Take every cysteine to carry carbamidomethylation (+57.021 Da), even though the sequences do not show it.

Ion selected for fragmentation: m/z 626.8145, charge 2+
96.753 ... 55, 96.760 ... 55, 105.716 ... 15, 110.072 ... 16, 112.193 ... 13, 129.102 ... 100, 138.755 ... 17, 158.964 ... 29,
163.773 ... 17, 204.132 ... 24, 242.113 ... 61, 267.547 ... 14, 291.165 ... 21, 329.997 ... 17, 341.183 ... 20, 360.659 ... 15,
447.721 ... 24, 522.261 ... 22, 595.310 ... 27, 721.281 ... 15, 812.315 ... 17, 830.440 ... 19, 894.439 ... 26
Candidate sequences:
  ASTVKDVM[+15.9949]NSGK (90%)
Formula: C50H89N15O20S
Theoretical neutral mass: 1251.6129 Da
Precursor error: +1.2 ppm
Explained intensity: 46%
Backbone bonds with an ion: 3 of 11
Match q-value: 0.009
Precursor neutral mass: 1251.614 Da
Peak assignments:
96.753 ... 55 (?), 96.760 ... 55 (?), 105.716 ... 15 (?), 110.072 ... 16 (?), 112.193 ... 13 (?), 129.102 ... 100 (y1-H2O), 138.755 ... 17 (?), 158.964 ... 29 (?),
163.773 ... 17 (?), 204.132 ... 24 (y2), 242.113 ... 61 (b3-H2O), 267.547 ... 14 (?), 291.165 ... 21 (y3), 329.997 ... 17 (?), 341.183 ... 20 (b4-H2O), 360.659 ... 15 (?),
447.721 ... 24 (y8++), 522.261 ... 22 (?), 595.310 ... 27 (?), 721.281 ... 15 (?), 812.315 ... 17 (?), 830.440 ... 19 (y8-CH4SO), 894.439 ... 26 (y8)

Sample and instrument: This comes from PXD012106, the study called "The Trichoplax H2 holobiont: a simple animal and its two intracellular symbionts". Organism: Trichoplax sp. H2. Sample details: material: whole animals. Protease used: trypsin. The mass spectrometer used was Q Exactive, with HCD as the fragmentation method.